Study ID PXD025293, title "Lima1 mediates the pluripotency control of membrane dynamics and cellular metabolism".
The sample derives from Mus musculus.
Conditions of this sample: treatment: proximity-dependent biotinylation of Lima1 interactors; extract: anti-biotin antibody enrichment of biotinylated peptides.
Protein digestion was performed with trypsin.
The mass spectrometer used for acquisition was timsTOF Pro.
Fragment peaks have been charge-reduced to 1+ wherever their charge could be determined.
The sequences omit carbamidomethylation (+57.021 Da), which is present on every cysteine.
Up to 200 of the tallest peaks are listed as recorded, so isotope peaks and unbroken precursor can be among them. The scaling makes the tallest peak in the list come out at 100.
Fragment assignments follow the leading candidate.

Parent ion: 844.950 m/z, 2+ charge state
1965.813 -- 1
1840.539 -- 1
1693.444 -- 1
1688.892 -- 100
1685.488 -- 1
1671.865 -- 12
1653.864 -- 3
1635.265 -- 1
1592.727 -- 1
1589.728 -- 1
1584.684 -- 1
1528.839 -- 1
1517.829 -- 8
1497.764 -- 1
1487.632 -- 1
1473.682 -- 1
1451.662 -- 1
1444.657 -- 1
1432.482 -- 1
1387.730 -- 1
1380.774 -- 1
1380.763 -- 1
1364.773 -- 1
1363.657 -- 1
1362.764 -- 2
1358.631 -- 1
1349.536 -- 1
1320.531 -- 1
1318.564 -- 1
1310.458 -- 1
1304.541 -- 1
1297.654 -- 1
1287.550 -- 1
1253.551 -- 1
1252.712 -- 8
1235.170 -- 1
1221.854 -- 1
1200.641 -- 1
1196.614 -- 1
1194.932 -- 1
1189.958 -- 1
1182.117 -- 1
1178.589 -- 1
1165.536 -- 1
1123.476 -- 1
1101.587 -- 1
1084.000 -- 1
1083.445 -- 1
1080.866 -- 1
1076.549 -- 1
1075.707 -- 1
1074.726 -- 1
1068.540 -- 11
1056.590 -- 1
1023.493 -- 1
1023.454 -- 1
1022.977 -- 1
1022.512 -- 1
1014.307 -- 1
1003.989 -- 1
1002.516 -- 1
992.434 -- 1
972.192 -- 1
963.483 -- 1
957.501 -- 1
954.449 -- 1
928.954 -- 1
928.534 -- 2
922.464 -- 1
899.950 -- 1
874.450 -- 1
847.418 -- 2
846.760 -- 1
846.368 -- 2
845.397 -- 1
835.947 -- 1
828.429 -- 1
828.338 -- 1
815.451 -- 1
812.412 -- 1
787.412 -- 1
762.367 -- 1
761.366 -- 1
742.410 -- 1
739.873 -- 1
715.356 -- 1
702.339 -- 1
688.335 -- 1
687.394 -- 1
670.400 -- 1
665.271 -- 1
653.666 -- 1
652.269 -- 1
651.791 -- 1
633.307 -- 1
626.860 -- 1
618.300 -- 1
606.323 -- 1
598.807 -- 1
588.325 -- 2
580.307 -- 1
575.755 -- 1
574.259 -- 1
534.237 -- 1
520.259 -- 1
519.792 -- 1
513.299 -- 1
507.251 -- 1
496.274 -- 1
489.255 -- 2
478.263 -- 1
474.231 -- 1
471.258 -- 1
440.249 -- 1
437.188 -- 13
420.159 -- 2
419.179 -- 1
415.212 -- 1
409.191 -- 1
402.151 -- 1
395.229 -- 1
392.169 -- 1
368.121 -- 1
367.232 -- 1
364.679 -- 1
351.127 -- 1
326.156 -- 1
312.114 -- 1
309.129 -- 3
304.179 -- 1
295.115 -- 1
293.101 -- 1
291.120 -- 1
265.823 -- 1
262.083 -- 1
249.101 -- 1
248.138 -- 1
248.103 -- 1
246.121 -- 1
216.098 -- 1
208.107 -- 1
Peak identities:
489.255 y(3) +WQR
588.325 y(4) +V
687.394 y(5) +V
815.451 y(6) +Q
928.534 y(7) +L
1056.590 y(8) +Q
1252.712 y(10) +PV
626.860 y(10)^2+
1380.774 y(11) +Q
1517.829 y(12) +H
309.129 b(3) +GNH
437.188 b(4) +Q
534.237 b(5) +P
633.307 b(6) +V
761.366 b(7) +Q
874.450 b(8) +L
1002.516 b(9) +Q
1101.587 b(10) +V
1200.641 b(11) +V
291.120 b(3)-H2O
419.179 b(4)-H2O
420.159 b(4)-NH3
1497.764 b(13)-NH3
409.191 a(4)
835.947 prec-H2O^2+
1688.892 prec
Interpretation: GNHQPVQLQVVWQR [secure]
Calculated monoisotopic mass: 1687.8907 Da
Intensity explained: 68%
Observed mass: 1687.885 Da
Order not shown by the fragments: G1-N2, W12-R14